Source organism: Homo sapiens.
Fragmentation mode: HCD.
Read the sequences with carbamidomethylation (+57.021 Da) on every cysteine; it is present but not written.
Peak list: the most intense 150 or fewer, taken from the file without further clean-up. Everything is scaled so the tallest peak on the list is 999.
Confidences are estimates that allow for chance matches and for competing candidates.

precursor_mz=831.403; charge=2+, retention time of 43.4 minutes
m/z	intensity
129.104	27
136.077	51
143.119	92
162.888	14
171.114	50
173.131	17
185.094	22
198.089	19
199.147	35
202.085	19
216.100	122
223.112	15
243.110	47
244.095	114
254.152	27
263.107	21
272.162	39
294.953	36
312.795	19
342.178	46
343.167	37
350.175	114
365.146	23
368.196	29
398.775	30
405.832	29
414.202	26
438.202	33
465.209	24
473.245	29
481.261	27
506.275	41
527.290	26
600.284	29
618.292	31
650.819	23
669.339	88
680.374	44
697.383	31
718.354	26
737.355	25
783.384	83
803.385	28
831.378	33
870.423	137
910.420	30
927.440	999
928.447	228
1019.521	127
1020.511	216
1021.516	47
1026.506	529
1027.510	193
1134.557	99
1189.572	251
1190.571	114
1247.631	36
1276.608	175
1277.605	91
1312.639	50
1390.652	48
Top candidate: GLTNSYVGSNYRPSF
Match confidence: very strong
Other possibilities: none
Chemical formula: C74H108N20O24
Share of listed intensity explained: 74%
Cleavages seen: 11 of 14
Protein: Basic helix-loop-helix ARNT-like protein 2 (BMAL2, Q8WYA1)
Measured neutral mass: 1660.791 Da
Order not fixed by the main ion series: G1-L2, P13-F15
Peak annotations: 136.077 imm. Y, 143.119 a2, 171.114 b2, 185.094 internal PS, 198.089 internal TN-H2O, 202.085 internal NS, 216.100 internal TN, 254.152 b3-H2O, 272.162 b3, 350.175 y3, 365.146 internal NSY, 368.196 b4-H2O, 473.245 b5, 506.275 y4, 618.292 b6-H2O, 669.339 y5, 718.354 b7-NH3, 737.355 y13-H2O^2, 783.384 y6, 870.423 y7, 910.420 y8-NH3, 927.440 y8, 928.447 y8+i, 1026.506 y9, 1027.510 y9+i, 1189.572 y10, 1190.571 y10+i, 1276.608 y11, 1277.605 y11+i, 1312.639 b12, 1390.652 y12